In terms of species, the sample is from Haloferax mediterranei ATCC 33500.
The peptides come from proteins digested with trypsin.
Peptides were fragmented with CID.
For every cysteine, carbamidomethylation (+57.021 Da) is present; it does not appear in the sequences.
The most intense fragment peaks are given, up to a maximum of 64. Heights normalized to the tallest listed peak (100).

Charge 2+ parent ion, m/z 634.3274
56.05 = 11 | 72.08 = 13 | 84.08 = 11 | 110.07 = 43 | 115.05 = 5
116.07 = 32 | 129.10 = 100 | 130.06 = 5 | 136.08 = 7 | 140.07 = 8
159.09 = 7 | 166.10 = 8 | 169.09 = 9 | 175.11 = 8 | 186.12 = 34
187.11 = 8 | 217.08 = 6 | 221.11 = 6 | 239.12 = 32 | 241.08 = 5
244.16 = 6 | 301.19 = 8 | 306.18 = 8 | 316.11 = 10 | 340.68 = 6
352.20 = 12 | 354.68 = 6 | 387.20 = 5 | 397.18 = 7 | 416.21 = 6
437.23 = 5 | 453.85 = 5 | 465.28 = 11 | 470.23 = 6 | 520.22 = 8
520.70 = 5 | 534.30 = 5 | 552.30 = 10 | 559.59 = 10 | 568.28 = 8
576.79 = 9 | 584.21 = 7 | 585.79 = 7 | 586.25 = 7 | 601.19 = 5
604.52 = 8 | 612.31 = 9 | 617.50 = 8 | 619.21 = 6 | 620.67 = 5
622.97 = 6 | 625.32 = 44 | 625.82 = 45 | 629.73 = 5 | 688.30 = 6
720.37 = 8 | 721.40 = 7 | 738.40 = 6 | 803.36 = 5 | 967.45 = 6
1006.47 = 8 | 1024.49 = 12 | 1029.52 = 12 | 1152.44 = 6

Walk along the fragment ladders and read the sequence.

The neutral mass of the precursor (m/z 634.3274, 2+) is 1266.640 Da.

y ladder as read from the C-terminus, with water plus a proton (19.018) as the base:
y1 116.07: +97.05 = P
y2 244.16: +128.09 = K
y3 301.19: +57.03 = G
y4 416.21: +115.02 = D
y(n) 803.36: +387.15 = a stretch that the mass alone does not identify
y(n) 1029.52: +226.16 = tentatively L/I + L/I
From the last y ion to the whole peptide (MH+): 238.13 = a stretch that the mass alone does not identify

b series, read from the N-terminus, starting from a proton (1.007):
b2 239.12: +238.11 = a gap consistent with H + T
b3 352.20: +113.08 = L/I
b4 465.28: +113.08 = L/I
b6 738.40: +273.12 = a gap consistent with C(+57.02) + L/I, or S + W
b(n) 1024.49: +286.09 = a stretch that the mass alone does not identify
Spacing between the final b ion and MH+ minus water: 225.15 = a gap consistent with K + P

From b 738.40, y 416.21 and the neutral mass: 114.04 = N

Reading, N- to C-terminus: {238.11}LL{273.12}NDGKP (unresolved stretches are given as masses). L is written for L/I.

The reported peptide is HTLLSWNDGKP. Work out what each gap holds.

HT accounts for the 238.11 gap (calc. 238.107).
SW accounts for the 273.12 gap (calc. 273.111).
Calculated mass 1266.636 Da; observed 1266.640 Da.

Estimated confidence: 0.99
Ion assignments: 84.08 [immonium K-NH3], 110.07 [immonium H], 116.07 [y1], 159.09 [immonium W], 186.12 [GK internal], 239.12 [b2], 244.16 [y2], 301.19 [y3], 352.20 [b3], 387.20 [LSW internal], 416.21 [y4], 465.28 [b4], 534.30 [b5-H2O], 568.28 [b10-NH3++], 576.79 [b10++], 625.32 [precursor-H2O++], 625.82 [precursor-NH3++], 720.37 [b6-H2O], 738.40 [b6], 803.36 [y7], 967.45 [b8], 1006.47 [b9-H2O], 1024.49 [b9], 1029.52 [y9]